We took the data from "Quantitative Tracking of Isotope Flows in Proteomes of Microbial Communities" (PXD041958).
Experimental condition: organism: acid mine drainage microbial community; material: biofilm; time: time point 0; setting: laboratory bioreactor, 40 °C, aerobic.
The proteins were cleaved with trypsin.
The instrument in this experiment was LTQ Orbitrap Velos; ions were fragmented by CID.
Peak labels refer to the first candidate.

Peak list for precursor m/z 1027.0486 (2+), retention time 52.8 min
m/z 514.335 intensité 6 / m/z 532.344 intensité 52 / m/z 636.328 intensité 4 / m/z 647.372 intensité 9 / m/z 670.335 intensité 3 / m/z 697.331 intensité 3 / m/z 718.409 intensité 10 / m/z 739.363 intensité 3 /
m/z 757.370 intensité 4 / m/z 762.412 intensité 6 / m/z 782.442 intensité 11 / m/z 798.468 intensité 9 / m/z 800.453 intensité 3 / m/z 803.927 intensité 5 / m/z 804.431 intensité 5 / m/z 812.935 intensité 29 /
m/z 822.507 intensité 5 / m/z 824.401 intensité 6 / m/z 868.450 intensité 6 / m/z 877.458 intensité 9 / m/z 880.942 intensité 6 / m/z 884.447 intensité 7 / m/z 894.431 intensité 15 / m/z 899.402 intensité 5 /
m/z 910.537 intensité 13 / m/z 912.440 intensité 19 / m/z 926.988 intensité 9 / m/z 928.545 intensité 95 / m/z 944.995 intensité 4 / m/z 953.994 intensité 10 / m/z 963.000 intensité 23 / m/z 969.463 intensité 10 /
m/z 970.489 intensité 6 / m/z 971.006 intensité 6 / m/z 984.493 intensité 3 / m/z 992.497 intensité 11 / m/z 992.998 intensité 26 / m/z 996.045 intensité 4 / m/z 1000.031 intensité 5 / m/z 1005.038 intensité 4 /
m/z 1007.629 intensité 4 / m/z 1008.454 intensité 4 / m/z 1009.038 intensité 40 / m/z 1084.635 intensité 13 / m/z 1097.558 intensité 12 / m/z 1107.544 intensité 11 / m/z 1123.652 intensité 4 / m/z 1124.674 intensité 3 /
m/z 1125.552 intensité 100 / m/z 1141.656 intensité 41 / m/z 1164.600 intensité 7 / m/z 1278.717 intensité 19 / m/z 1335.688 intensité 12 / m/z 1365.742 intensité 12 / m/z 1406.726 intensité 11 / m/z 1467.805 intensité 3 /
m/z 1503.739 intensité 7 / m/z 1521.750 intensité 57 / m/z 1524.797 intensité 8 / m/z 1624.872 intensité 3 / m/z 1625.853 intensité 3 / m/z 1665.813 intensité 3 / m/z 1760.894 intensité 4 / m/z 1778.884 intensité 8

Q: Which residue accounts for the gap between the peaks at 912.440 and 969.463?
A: For a gap of 57.023, the match is glycine (G), with residue mass 57.021.

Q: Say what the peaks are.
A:
514.335  y5-H2O
532.344  y5
647.372  y6
670.335  b7-H2O
718.409  y7
757.370  b8-H2O
762.412  y16++
803.927  y17-H2O++
804.431  y17-H2O++ M+1
812.935  y17++
824.401  b18-H2O++
868.450  y18-H2O++
877.458  y18++
880.942  b19-H2O++
884.447  a9
894.431  b9-H2O
910.537  y9-H2O
912.440  b9
926.988  y19++
928.545  y9
944.995  b20-H2O++
953.994  b20++
969.463  b10
1084.635  y11
1097.558  a12
1107.544  b12-H2O
1123.652  y12-H2O
1125.552  b12
1141.656  y12
1278.717  y13
1335.688  b14
1365.742  y14
1406.726  b15
1503.739  b16-H2O
1521.750  b16
1624.872  y17
1665.813  b18
1760.894  b19-H2O
1778.884  b19

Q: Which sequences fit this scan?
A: ISVQ(deam)TGTSHGGVPLADGSIKK [confident, 99%]

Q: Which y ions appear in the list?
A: y5, y6, y7, y9, y11, y12, y13, y14, y16, y17, y18 and y19.

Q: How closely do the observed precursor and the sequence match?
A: m/z calculated: 1027.0498. Resulting error: -1.2 ppm.